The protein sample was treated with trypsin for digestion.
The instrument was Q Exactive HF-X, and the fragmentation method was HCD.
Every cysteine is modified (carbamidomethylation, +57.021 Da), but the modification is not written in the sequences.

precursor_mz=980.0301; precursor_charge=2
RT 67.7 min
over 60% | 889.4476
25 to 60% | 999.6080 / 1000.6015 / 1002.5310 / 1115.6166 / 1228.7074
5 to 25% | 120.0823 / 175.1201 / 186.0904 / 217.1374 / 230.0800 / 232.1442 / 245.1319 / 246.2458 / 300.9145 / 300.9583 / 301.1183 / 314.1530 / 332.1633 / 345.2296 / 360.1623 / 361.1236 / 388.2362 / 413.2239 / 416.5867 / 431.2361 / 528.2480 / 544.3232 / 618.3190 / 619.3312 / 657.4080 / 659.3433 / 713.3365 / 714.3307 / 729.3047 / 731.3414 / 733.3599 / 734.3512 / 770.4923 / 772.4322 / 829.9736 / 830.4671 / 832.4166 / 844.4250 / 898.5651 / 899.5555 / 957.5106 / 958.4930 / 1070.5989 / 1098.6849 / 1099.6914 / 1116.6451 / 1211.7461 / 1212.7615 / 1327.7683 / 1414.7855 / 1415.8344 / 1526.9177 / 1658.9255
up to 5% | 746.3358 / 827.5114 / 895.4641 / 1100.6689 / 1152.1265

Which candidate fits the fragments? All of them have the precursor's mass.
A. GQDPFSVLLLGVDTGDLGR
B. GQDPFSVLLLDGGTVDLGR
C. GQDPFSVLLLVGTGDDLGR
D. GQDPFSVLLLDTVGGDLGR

Select A (GQDPFSVLLLGVDTGDLGR).

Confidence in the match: 0.99
Ion assignments: 120.0823 -> imm F; 175.1201 -> y_1; 186.0904 -> b_2; 217.1374 -> int. PF-CO; 232.1442 -> y_2; 245.1319 -> int. PF; 301.1183 -> b_3; 314.1530 -> int. PFS-H2O; 332.1633 -> int. PFS; 345.2296 -> y_3; 431.2361 -> int. PFSV; 618.3190 -> y_6; 657.4080 -> int. PFSVLL; 713.3365 -> b_7-H2O; 731.3414 -> b_7; 733.3599 -> y_7; 772.4322 -> y_15-H2O²⁺; 829.9736 -> y_16²⁺; 832.4166 -> y_8; 844.4250 -> b_8; 889.4476 -> y_9; 957.5106 -> b_9; 1002.5310 -> y_10; 1070.5989 -> b_10; 1115.6166 -> y_11; 1228.7074 -> y_12; 1327.7683 -> y_13; 1414.7855 -> y_14; 1658.9255 -> y_16